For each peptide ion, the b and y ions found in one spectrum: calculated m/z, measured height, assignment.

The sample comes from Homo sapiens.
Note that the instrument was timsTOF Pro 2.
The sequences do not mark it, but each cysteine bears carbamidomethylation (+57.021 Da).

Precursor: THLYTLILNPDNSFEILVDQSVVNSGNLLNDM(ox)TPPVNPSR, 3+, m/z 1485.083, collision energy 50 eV
359.204(462) (y3)
473.247(420) (y4)
515.261(731) (b4)
616.309(697) (b5)
669.368(723) (y6)
729.393(580) (b6)
766.421(555) (y7)
842.477(756) (b7)
867.468(563) (y8)
921.444(1000) (y17^2+)
955.561(546) (b8)
1020.513(613) (y19^2+)
1064.029(513) (y20^2+)
1069.604(538) (b9)
1129.531(706) (y10)
1164.099(471) (b20^2+)
1185.571(689) (y22^2+)
1235.106(76) (y23^2+)
1257.150(496) (b22^2+)
1356.658(370) (y12)
1363.705(605) (b24^2+)
1640.806(294) (y15)

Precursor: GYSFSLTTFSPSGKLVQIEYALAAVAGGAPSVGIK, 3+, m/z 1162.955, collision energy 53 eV
416.287(879) (y4)
600.372(450) (y6)
671.409(264) (y7)
728.430(813) (y8)
756.356(494) (b7)
785.452(1000) (y9)
836.933(923) (b16^2+)
856.489(648) (y10)
955.557(242) (y11)
957.504(923) (b18^2+)
1026.594(879) (y12)
1097.631(637) (y13)
1210.715(747) (y14)
1316.189(879) (b25^2+)
1351.707(110) (b26^2+)

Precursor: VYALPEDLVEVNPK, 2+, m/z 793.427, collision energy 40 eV
263.139(522) (b2)
334.176(397) (b3)
358.208(234) (y3)
447.260(315) (b4)
586.320(326) (y5)
685.388(707) (y6)
798.472(201) (y7)
901.467(413) (b8)
913.499(440) (y8)
1042.542(261) (y9)
1129.578(413) (b10)
1139.594(1000) (y10)
1252.678(359) (y11)
1323.715(288) (y12)
1486.779(207) (y13)